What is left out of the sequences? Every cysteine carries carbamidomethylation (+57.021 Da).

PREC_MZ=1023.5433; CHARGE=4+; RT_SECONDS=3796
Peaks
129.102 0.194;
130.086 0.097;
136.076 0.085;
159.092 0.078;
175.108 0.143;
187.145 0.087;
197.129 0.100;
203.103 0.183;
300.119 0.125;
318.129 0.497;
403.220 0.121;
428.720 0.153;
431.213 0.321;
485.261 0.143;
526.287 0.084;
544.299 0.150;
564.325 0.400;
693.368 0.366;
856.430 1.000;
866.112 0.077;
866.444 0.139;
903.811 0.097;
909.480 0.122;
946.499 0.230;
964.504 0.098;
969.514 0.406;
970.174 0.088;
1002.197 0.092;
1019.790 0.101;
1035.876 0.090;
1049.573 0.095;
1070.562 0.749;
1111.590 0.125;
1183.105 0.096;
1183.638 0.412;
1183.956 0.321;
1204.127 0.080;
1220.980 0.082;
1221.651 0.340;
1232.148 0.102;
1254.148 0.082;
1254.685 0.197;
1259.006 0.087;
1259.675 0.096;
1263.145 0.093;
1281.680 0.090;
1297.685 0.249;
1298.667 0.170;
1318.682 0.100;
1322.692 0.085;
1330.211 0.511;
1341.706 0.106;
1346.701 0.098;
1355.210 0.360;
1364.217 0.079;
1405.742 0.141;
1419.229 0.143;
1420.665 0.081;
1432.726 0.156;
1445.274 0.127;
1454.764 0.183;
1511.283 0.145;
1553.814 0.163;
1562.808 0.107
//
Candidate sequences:
* TTDLLTDWEKTKPVTGNLRPEEALQALTIYEGKFGR: 90%
Modifications: none
Formula: C183H292N48O58
Calculated mass: 4090.1375 Da
Precursor mass error: +1.6 ppm
Share of listed intensity explained: 72%
Cleavages seen: 17 of 35
Protein match: Cytoplasmic dynein 1 heavy chain 1 (DYNC1H1, Q14204)
Position in protein: 1254-1289
Protein's organism: Homo sapiens
Order taken from the database: T6-K12, T15-E22, G32-R36
Fragment matches: 856.430 y(7), 1070.562 y(9), 1330.211 y(24)++, 318.129 b(3), 1183.638 y(10), 969.514 y(8), 564.325 y(5), 693.368 y(6), 1355.210 b(24)++, 431.213 b(4), 946.499 b(25)+++, 1254.685 y(11), 1454.764 b(26)++, 203.103 b(2), 1298.667 b(23)++, 1432.726 b(12), 428.720 y(7)++, 544.299 b(5), 1511.283 b(27)++, 1419.229 b(25)++, 175.108 a(2), 485.261 y(8)++, 866.444 b(23)+++ 13C, 300.119 b(3)-H2O, 403.220 a(4), 1232.148 y(22)++, 197.129 internal-PV, 1346.701 b(24)-NH3++, 903.811 b(24)+++, 1263.145 b(22)++, 1281.680 y(23)++, 970.174 b(26)+++, 136.076 Y immonium, 526.287 b(5)-H2O, 1254.148 b(22)-H2O++, 1220.980 y(32)+++, 159.092 W immonium, 866.112 b(23)+++

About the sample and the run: The sample was prepared from Homo sapiens. Sample conditions: clinical group: histologically normal; time: fetal; material: testis; extract: basic reversed-phase peptide fractionation; method: basic reversed-phase fractionation, LTQ Orbitrap Elite; fraction: 01. Protease for the digest: trypsin. How were the ions fragmented? By HCD.